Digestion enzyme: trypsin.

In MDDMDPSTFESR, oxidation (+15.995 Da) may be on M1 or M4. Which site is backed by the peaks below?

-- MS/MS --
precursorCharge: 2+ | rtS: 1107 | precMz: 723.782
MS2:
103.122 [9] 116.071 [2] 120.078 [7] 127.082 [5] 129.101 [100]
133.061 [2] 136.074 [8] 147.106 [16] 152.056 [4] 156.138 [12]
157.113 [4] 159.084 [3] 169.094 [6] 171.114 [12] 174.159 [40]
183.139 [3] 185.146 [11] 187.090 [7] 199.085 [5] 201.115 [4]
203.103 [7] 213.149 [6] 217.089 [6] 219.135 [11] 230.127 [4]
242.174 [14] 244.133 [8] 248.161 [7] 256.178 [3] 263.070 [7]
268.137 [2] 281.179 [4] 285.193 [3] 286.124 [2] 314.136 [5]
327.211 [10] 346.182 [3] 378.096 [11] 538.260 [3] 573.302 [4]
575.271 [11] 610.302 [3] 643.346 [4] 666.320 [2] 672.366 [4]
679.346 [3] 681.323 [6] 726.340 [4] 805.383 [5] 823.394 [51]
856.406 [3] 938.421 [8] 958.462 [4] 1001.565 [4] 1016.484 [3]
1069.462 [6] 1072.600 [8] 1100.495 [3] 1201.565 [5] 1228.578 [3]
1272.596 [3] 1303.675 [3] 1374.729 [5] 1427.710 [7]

The modification is assigned to M1: M(+15.99)DDMDPSTFESR. The signal assigned to b2 at 263.070, b3 at 378.096 and y9 at 1069.462 is compatible with M1 and not with M4.

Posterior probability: 0.99
Marked peaks:
* 120.078 = imm F
* 263.070 = b2
* 378.096 = b3
* 538.260 = y4
* 726.340 = y6
* 805.383 = y7-H2O
* 823.394 = y7
* 938.421 = y8
* 1069.462 = y9